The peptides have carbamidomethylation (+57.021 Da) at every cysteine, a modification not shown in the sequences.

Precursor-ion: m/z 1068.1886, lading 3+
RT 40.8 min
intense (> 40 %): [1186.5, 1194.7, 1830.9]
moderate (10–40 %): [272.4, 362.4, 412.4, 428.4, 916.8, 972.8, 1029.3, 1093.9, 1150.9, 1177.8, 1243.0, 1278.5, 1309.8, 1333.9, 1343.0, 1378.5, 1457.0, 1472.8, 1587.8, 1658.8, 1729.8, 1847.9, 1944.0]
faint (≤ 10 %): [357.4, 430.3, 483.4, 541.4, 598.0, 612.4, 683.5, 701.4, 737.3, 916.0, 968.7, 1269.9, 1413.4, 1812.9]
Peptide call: STTSAAEALANELITAADYDPERSYSISQK
Assignment confidence: secure
Molecular formula: C136H216N36O53
Calculated monoisotopic mass: 3201.5313 Da
Intensity explained: 80%
Bonds covered: 18 of 29
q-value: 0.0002
Neutral mass: 3201.544 Da
Residues whose order the peaks leave open: S1-A5, P21-E22, R23-I27, S28-K30
Peak labels:
y3 362.4
b5-H2O 430.3
y10^2 598.0
b8-H2O 701.4
y16^2 916.0
y8 968.7
y17^2 972.8
y18^2 1029.3
y19^2 1093.9
y20^2 1150.9
y21^2 1186.5
y10 1194.7
y22^2 1243.0
y23^2 1278.5
y11 1309.8
y24-H2O^2 1333.9
y24^2 1343.0
y25^2 1378.5
y12 1472.8
y13 1587.8
y14 1658.8
y15 1729.8
y16-H2O 1812.9
y16 1830.9
y17 1944.0

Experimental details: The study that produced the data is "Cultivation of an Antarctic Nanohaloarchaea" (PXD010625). Conditions of this sample: run type: fraction series; organism: Candidatus Nanohaloarchaeum antarcticus with Halorubrum lacusprofundi (enrichment co-culture); material: cells (whole cell protein extract); extract: SDS-PAGE gel slice, in-gel trypsin digest; fraction: gel slice below 52 kDa. Enzymatic digestion was performed using trypsin. Spectra were acquired on Orbitrap Fusion Lumos. The fragment scans are low resolution (about ±0.5 m/z).